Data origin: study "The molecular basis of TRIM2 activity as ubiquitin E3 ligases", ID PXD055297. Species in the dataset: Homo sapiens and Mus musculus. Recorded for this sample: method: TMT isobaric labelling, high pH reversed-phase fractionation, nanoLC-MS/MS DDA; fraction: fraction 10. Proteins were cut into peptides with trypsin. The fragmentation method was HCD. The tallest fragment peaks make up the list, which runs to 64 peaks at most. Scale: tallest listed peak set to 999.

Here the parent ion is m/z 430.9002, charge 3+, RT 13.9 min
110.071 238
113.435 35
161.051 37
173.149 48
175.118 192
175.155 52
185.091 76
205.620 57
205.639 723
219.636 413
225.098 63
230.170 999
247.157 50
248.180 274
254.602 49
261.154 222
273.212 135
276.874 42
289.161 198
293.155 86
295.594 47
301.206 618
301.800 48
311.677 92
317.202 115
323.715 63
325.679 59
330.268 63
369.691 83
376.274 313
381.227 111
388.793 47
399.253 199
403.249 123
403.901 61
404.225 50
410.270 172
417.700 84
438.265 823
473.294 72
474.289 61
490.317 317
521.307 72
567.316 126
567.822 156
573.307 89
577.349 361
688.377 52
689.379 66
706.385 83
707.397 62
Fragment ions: 230.170 whole tag, 438.265 b2, 301.206 b1, 219.636 b2++, 577.349 y3, 490.317 y2, 376.274 y1, 110.071 imm. H, 410.270 a2, 273.212 a1, 293.155 b3++, 706.385 y4, 473.294 y2-NH3, 688.377 y4-H2O
Putative peptide: [TMT6plex]-AHM[Oxidation]ESNK[TMT6plex]
Posterior probability: 0.99
PTMs: a TMT 6/10/11-plex tag on the N-terminus, oxidation on M3 and a TMT 6/10/11-plex tag on K7
Precursor error: -1.2 ppm
Share of listed intensity explained: 54%
Bonds covered: 6 of 6
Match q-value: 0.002
Protein match: Nuclear pore complex protein Nup98-Nup96 (Nup98, Q6PFD9)
Protein positions: 1623-1629
Stretches of unproven order: none